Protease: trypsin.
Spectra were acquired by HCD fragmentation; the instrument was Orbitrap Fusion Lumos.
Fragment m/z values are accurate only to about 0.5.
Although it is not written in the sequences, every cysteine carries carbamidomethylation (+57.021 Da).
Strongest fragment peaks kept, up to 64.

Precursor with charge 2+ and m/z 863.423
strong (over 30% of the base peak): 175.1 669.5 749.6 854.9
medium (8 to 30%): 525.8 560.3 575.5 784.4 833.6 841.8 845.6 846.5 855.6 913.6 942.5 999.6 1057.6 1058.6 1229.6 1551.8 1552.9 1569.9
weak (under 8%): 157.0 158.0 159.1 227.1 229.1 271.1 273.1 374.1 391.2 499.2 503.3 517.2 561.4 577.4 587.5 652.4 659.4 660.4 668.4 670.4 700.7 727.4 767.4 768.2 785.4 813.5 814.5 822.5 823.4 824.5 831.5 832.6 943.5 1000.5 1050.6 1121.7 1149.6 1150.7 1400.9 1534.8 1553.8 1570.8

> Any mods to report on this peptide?
The answer is no.

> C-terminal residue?
R, arginine.

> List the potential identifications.
1. RNLIGDDEHVWTDR [confident]

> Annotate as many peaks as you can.
y1+ at 175.1; b2+ at 271.1; y2-NH3+ at 273.1; y3+ at 391.2; b9++ at 525.8; y4-NH3+ at 560.3; y4-NH3+ 13C at 561.4; b10++ at 575.5; y4+ at 577.4; b6-NH3+ at 652.4; y5-NH3+ at 659.4; b11++ at 668.4; b6+ at 669.5; b6+ 13C at 670.4; b7+ at 784.4; b7+ 13C at 785.4; y6+ at 813.5; precursor-H2O++ at 854.9; b8+ at 913.6; y7+ at 942.5; y7+ 13C at 943.5; b9+ at 1050.6; y8+ at 1057.6; y8+ 13C at 1058.6; a10+ at 1121.7; b10+ at 1149.6; b10+ 13C at 1150.7; y10+ at 1229.6; b13-NH3+ at 1534.8; b13+ at 1551.8; b13+ 13C at 1552.9; y13+ at 1569.9; y13+ 13C at 1570.8

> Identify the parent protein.
Phosphoenolpyruvate carboxykinase (ATP), glycosomal (P13735), residues 236 to 249.

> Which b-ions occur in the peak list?
b2, b6, b7, b8, b9, b10, b11 and b13.

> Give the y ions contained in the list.
y1, y3, y4, y6, y7, y8, y10 and y13.

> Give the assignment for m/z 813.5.
The peak at m/z 813.5 comes from y6+, that is, the last 6 residues (HVWTDR), charge 1+.